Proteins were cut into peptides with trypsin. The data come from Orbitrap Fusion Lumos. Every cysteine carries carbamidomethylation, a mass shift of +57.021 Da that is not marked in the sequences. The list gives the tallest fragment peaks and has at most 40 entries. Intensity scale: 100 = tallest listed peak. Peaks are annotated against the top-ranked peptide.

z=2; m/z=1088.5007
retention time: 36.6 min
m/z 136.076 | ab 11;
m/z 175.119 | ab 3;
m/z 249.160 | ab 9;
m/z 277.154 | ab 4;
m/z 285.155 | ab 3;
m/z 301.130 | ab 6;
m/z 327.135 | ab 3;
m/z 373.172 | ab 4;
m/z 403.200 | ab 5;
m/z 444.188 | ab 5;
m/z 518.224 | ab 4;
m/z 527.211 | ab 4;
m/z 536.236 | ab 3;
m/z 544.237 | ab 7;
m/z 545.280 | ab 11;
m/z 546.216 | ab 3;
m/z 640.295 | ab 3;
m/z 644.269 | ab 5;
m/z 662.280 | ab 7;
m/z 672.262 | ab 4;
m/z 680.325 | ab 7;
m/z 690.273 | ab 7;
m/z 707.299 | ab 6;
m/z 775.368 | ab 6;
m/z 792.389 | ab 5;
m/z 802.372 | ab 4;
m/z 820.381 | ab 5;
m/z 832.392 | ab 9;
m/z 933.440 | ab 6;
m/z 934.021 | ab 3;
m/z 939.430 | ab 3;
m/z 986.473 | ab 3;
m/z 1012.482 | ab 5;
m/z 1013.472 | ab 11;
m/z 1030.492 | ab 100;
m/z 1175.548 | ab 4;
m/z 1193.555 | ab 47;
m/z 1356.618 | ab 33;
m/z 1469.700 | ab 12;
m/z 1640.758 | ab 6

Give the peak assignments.
175.119 [y1 +R]; 545.280 [y5]; 775.368 [y7 +TE]; 832.392 [y8 +G]; 933.440 [y9 +T]; 1030.492 [y10 +P]; 1193.555 [y11 +Y]; 1356.618 [y12 +Y]; 1469.700 [y13 +L]; 1640.758 [y15 +GN]; 277.154 [b2 +YL]; 536.236 [b5 +GSD]; 707.299 [b7 +GN]; 820.381 [b8 +L]; 1012.482 [y10-H2O]; 1013.472 [y10-NH3]; 1175.548 [y11-H2O]; 403.200 [b4-H2O]; 518.224 [b5-H2O]; 690.273 [b7-NH3]; 802.372 [b8-H2O]; 249.160 [a2]; 792.389 [a8]; 285.155 [GNL internal]; 327.135 [YY internal]; 373.172 [LGSD internal]; 136.076 [Imm-Y]

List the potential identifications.
YLGSDGNLYYPTGTEGQANR (0.99)

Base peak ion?
Ion y10 is the peak at m/z 1030.492: the last 10 residues (PTGTEGQANR), charge 1+.

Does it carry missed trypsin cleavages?
None.

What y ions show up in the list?
y1, y5, y7, y8, y9, y10, y11, y12, y13 and y15.